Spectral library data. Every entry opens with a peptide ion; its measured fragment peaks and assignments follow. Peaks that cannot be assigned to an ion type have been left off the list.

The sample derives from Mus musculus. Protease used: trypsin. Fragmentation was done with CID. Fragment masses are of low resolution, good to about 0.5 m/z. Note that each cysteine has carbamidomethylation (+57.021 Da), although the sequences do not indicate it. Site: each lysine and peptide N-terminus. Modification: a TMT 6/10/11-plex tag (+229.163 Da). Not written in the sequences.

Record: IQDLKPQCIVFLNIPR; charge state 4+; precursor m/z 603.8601
272.21 55 y2
499.22 151 y4
528.95 468 b5++
558.44 999 a3
586.30 247 b3
721.27 54 b8++
759.26 180 y6
760.22 84 y6 isotope
778.04 194 b9++
827.59 239 b10++
858.30 84 y7
859.47 40 y7 isotope
901.20 89 b11++
Certainty: confident